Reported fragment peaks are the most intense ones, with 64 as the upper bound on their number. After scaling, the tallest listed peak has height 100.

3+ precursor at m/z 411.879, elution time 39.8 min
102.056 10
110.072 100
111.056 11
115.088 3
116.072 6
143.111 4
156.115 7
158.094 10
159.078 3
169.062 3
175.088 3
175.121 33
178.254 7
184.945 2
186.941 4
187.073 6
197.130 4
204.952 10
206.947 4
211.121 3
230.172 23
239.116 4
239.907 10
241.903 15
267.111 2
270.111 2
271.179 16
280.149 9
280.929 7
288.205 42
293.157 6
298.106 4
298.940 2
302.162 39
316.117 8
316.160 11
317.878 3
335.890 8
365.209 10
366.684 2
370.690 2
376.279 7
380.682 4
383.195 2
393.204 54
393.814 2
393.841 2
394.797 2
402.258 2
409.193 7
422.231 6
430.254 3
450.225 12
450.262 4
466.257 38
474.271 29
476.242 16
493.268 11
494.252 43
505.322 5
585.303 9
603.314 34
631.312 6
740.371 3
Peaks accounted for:
y1 175.121
y2 288.205
y4 474.271
y5 603.314
y5^2 302.162
y6 740.371
y6^2 370.690
b1 393.204
b2 494.252
b3 631.312
b3^2 316.160
b4^2 380.682
b5^2 409.193
y1-NH3 158.094
y2-NH3 271.179
y5-H2O 585.303
y5-H2O^2 293.157
b2-H2O 476.242
a1 365.209
a2 466.257
int. EG-CO 159.078
int. EG-H2O 169.062
int. EG 187.073
int. TH-CO 211.121
int. TH 239.116
int. HE 267.111
int. EGE-H2O 298.106
int. EGE 316.117
imm(E) 102.056
imm(H) 110.072
intact tag 230.172
Sequence: (+229.16)-M(+31.99)THEGEIR
Probability: 90%
Molecular formula: C47[13C]4H85N14[15N]O18S
Calculated monoisotopic mass: 1232.6022 Da
Share of listed intensity explained: 76%
Cleavages seen: 7 of 7
Precursor neutral mass: 1232.615 Da
Order taken from the database: none

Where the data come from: Sample source (organism): Desulfitobacterium hafniense DCB-2. Conditions of this sample: strain: DCB-2; material: cells; extract: OFF-Gel peptide fraction; fraction: 05. Cleavage enzyme: trypsin. Spectra from Orbitrap Fusion Lumos, fragmentation method HCD.